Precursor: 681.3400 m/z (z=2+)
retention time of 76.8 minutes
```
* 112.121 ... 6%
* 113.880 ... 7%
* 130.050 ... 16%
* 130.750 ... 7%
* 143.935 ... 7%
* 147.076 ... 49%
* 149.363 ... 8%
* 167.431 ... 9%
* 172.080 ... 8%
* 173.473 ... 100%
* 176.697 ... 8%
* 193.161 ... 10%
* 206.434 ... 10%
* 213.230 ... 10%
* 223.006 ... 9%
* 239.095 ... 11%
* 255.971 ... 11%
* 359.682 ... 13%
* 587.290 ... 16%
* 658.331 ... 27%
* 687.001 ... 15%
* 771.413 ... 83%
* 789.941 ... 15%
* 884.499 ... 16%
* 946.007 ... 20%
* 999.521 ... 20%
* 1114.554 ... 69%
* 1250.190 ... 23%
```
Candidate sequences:
1. (pyro)-QPAAVHALIDDTQ (confident, 99%)
Elemental formula: C59H92N16O21 | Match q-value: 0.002 | Observed mass: 1360.665 Da
Interpreted peaks:
147.076  y1
587.290  b6
658.331  b7
771.413  b8
884.499  b9
999.521  b10
1114.554  b11
130.050  y1-NH3

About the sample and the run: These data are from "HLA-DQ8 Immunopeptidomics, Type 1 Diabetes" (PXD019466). Sample from Homo sapiens. Cells lysed, HLA-DQ purified with anti-DQ antibody (SPV-L3), peptides eluted with acetic acid, RP-HPLC fractionated, concatenated fractions analysed by nanoLC on Orbitrap Fusion, data-dependent acquisition. Conditions of this sample: material: B lymphoblastoid cells (EBV-transformed), HLA-DQ8 immunopurified peptides; extract: anti-HLA-DQ immunoaffinity, acid elution. The peptides were not produced by a protease digestion step. Mass spectrometer: Orbitrap Fusion.